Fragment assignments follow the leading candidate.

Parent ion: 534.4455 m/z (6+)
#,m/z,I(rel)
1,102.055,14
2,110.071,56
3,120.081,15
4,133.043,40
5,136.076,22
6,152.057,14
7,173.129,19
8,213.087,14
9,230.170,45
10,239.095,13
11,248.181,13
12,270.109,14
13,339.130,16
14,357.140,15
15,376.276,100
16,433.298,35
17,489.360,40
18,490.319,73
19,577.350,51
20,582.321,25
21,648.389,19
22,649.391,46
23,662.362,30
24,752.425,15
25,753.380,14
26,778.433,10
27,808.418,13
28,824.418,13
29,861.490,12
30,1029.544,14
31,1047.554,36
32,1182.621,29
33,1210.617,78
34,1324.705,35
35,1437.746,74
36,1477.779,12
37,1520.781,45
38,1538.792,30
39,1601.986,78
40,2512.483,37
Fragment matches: 376.276 = y1; 433.298 = y2; 490.319 = y3; 577.350 = y4; 648.389 = y5; 808.418 = y6; 582.321 = b3; 752.425 = b5; 1047.554 = b8; 1210.617 = b9; 1437.746 = b11; 1538.792 = b12; 1029.544 = b8-H2O; 1520.781 = b12-H2O; 1182.621 = a9; 213.087 = internal PD; 270.109 = internal PDG; 357.140 = internal SPDG; 110.071 = imm. H; 133.043 = imm. C(cam); 136.076 = imm. Y; 230.170 = whole tag
Putative peptide: (tmt)-TNHIGHTGYLNTVTVSPDGSLC(cam)ASGGK(tmt) (prob. 0.99)
PTMs: a TMT 6/10/11-plex tag on the N-terminus, carbamidomethylation on C22 and a TMT 6/10/11-plex tag on K27
Molecular formula: C131[13C]8H223N37[15N]2O45S
Calculated mass: 3200.6290 Da
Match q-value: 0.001
Species: Homo sapiens
Stretches of unproven order: T1-H3, I4-G5, H6-G8, L10-N11, V13-L21

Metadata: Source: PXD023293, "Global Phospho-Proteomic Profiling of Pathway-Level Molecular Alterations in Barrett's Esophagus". Organism: Homo sapiens. The sample: material: esophageal biopsy; multiplexed: Barrett's esophagus, paired adjacent normal and non-Barrett's control biopsies. Digest: trypsin. Instrument used: Q Exactive HF-X. Peaks come from MaxQuant's processed lists, in which most multiply charged fragments are given as 1+.